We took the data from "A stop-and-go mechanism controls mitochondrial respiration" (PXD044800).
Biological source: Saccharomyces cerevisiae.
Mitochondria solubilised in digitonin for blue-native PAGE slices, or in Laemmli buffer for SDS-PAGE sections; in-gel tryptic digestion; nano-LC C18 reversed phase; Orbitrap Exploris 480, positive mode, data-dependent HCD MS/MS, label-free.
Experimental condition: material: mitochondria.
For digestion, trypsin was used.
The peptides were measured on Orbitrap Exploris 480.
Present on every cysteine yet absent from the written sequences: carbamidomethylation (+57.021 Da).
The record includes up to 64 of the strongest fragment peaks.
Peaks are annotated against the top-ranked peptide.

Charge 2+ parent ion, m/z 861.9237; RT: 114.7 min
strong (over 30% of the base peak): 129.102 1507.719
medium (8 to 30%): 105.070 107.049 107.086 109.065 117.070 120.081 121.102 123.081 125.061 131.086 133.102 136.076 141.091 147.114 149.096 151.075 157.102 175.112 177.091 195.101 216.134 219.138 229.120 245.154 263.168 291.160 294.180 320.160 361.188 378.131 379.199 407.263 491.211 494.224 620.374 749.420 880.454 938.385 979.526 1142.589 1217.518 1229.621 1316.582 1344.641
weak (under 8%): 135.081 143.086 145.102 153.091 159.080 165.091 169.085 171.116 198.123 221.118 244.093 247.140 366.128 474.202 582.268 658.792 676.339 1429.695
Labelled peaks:
m/z 147.114: y1
m/z 294.180: y2
m/z 407.263: y3
m/z 620.374: y5
m/z 749.420: y6
m/z 880.454: y7
m/z 979.526: y8
m/z 1142.589: y9
m/z 1229.621: y10
m/z 1344.641: y11
m/z 1507.719: y12
m/z 216.134: b2
m/z 379.199: b3
m/z 494.224: b4
m/z 1217.518: b10
m/z 1316.582: b11
m/z 658.792: b11²⁺
m/z 129.102: y1-H2O
m/z 198.123: b2-H2O
m/z 361.188: b3-H2O
m/z 244.093: EN internal
m/z 366.128: YDS internal
m/z 474.202: VMEN internal
m/z 120.081: imm. F
m/z 136.076: imm. Y
Peptide candidates: {"SKYDSYVMENVLFK": "confident"}
Modifications: none; Molecular formula: C79H119N17O24S; Precursor error: -0.4 ppm; Intensity explained: 56%; Bonds covered: 12 of 13; Species: Saccharomyces cerevisiae; Neutral mass: 1721.833 Da; Order not shown by the fragments: S1-K2